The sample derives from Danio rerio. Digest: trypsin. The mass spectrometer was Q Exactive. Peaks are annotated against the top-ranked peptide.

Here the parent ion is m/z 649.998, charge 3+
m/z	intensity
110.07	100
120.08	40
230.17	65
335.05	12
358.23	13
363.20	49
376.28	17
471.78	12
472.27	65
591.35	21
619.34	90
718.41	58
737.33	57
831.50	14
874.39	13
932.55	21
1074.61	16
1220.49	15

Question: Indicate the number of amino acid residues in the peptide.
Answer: Residues: 15.

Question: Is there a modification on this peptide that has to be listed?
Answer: Yes. On the peptide: a TMT 6/10/11-plex tag on the N-terminus and carbamidomethylation on C10.

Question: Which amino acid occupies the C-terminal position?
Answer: Arginine, written R.

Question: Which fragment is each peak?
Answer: y3 = 363.20; y6 = 737.33; y7 = 874.39; b1 = 358.23; b2 = 472.27; b3 = 619.34; b4 = 718.41; b5 = 831.50; b6 = 932.55; b8 = 1074.61; a3 = 591.35; imm. H = 110.07; imm. F = 120.08; cleaved tag = 230.17

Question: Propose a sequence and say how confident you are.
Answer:
- [TMT6plex]-QNFVLTAAHC[Carbamidomethyl]VDTSR [high, 99%]

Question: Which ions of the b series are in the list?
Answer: b1, b2, b3, b4, b5, b6 and b8.

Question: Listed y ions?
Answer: y3, y6 and y7.

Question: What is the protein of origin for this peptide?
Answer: pancreatic elastase (cela1.6, Q6AZC0), residues 66 to 80.